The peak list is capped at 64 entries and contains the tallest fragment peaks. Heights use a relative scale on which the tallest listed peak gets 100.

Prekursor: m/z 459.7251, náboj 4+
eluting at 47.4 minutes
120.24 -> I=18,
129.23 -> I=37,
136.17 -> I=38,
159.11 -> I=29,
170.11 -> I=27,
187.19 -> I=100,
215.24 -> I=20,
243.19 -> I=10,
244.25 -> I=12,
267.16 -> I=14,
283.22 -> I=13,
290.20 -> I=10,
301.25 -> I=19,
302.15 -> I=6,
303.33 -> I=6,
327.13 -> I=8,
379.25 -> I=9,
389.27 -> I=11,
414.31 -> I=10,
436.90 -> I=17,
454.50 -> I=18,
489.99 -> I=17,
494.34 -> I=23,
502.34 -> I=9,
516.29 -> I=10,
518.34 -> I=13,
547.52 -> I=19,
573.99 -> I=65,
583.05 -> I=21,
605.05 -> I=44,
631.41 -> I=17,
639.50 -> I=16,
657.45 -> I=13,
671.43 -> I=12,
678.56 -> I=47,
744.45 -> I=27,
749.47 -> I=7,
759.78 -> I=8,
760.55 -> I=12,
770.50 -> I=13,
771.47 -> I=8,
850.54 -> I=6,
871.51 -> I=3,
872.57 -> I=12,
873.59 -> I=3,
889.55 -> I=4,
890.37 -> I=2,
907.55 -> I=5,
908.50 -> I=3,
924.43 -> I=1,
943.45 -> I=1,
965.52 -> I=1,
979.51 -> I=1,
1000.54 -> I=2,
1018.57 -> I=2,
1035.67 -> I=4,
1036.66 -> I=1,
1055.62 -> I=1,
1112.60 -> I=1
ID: WMYFDDAHVKEIGPK
P(correct): 99%
Not ruled out: n/a
Modifications: none
Molecular formula: C86H122N20O23S
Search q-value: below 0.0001
Protein match: Ubiquitin carboxyl-terminal hydrolase 54 (Usp54, Q8BL06)
Position in protein: 315-329
Taxon: Mus musculus
Residues whose order the peaks leave open: W1-Y3, K10-E11, P14-K15
Peak labels: 678.56 y12(2+); 605.05 y11(2+); 136.17 immonium Y; 129.23 y1-H2O; 159.11 immonium W; 583.05 b9(2+); 301.25 y3; 547.52 y10(2+); 454.50 y8(2+); 120.24 immonium F; 489.99 y9(2+); 283.22 y3-H2O; 770.50 y7; 671.43 y6; 244.25 y2; 414.31 y4; 290.20 a2; 327.13 y9(3+); 771.47 y7 isotope; 907.55 y8; 889.55 y8-H2O; 908.50 y8 isotope; 890.37 y8-H2O isotope

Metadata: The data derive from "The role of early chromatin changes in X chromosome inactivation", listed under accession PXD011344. Origin (species): Mus musculus. Experimental condition: strain: TX1072 female embryonic stem cell line or derived clone; material: embryonic stem cell nuclear extract; extract: anti-FLAG immunoprecipitation, on-bead digest. The peptides result from digestion with trypsin. Fragmentation was carried out by HCD, with Orbitrap Fusion as the instrument. Fragment m/z values are accurate only to about 0.5.